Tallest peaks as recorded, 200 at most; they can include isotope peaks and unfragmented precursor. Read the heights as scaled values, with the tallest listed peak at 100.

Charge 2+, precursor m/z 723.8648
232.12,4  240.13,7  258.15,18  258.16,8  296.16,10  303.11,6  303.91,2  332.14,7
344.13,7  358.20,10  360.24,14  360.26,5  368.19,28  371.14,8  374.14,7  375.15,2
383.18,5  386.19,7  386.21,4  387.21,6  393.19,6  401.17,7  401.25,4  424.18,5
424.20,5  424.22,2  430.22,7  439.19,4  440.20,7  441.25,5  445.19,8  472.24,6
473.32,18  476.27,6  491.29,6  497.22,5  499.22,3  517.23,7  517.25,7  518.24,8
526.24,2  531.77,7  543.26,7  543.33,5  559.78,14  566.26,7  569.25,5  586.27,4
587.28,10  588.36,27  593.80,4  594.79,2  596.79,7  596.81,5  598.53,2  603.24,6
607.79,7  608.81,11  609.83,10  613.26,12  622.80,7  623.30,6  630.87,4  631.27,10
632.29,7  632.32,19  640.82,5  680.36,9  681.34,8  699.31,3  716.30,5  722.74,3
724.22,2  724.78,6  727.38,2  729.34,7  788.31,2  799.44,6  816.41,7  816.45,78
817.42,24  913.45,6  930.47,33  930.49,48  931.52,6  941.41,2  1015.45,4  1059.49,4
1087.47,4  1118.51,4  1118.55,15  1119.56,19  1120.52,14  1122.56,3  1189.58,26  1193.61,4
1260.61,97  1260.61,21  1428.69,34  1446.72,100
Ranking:
#1 SVAAGMNPMDLK[Carbamidomethyl]R | 0.75
#2 none of these | 0.25
Fragment annotation: 240.13 is b3-18, 258.15 is b3, 303.11 is int. GMN, 344.13 is int. PMD, 360.24 is y2, 368.19 is b5-18, 386.21 is b5, 473.32 is y3, 517.25 is b6, 559.78 is y9^2, 588.36 is y4, 680.36 is y12^2, 816.45 is y6, 913.45 is y7-17, 930.49 is y7, 1118.55 is y9, 1119.56 is y9 iso1, 1189.58 is y10, 1260.61 is y11

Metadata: Biological source: Caulobacter vibrioides NA1000. Experimental condition: strain: NA1000; medium: PYE. Digestion: trypsin. These spectra were measured on timsTOF Pro.